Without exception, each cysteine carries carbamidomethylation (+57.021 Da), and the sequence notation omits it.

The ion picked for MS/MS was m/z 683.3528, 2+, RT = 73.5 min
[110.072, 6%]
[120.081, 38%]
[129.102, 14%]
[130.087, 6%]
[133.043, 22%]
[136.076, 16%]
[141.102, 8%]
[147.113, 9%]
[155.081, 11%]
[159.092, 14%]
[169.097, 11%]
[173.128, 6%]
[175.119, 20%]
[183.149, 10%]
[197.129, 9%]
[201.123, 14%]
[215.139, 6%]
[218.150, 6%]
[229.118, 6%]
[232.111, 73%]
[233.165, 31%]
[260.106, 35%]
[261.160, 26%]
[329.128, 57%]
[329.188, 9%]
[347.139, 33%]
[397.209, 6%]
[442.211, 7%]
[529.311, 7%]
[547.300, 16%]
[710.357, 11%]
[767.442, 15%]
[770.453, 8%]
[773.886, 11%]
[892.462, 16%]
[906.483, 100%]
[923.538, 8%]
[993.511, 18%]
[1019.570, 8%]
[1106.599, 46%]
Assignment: CVSLPVYPFQR
Confidence: 99%
Competing matches: nothing close
Modified residues: only the fixed ones; Chemical formula: C63H96N16O16S; Monoisotopic mass: 1364.6911 Da; Error: -0.0 ppm; Share of listed intensity explained: 66%; Cleavages seen: 6 of 10; Source protein: Polyketide synthase type I (MXAN_4301, Q1D4E7); Observed mass: 1364.691 Da; Stretches of unproven order: C1-V2, P5-V6, P8-Q10
Assigned peaks: 906.48 y7; 232.11 a2; 329.13 b3-H2O; 1106.60 y9; 120.08 F immonium; 260.11 b2; 347.14 b3; 133.04 a1; 175.12 y1; 547.30 y4; 136.08 Y immonium; 201.12 SL internal; 710.36 y5; 197.13 PV internal; 1019.57 y8; 442.21 b4-H2O; 173.13 SL-CO internal

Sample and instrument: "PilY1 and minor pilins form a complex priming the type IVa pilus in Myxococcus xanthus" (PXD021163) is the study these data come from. The sample derives from Myxococcus xanthus DK 1622. Experimental condition: strain: DK1622 derivative. Digest: trypsin. Instrument for these spectra: Q Exactive.